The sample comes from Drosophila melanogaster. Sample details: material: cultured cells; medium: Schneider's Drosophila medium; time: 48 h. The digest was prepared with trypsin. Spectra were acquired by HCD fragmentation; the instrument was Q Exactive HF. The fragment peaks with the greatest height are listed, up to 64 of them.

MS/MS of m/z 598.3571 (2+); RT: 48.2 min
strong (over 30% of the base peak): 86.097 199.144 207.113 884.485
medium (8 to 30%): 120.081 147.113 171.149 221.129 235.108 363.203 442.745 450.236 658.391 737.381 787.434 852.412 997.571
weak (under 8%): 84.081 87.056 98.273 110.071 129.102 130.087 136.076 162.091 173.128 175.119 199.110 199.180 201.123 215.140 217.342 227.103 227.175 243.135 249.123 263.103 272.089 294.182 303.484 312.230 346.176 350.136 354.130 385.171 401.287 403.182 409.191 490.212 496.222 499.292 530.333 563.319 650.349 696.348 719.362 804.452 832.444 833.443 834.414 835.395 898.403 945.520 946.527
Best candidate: VVIPEQELIR
ID confidence: almost certain
Molecular formula: C54H94N14O16
Error: +2.0 ppm
Matched intensity: 48%
Source protein: LD12611p (CG5340, Q86B83)
Location: 266-275
Annotation: 86.097 = Imm-L/I, 171.149 = a2, 175.119 = y1, 199.110 = internal-PE-CO, 199.144 = b2, 199.180 = internal-LI-CO, 215.140 = internal-EL-CO, 227.103 = internal-PE, 227.175 = internal-LI, 243.135 = internal-EL, 312.230 = b3, 401.287 = y3, 442.745 = y7++, 499.292 = y8++, 530.333 = y4, 658.391 = y5, 787.434 = y6, 884.485 = y7, 997.571 = y8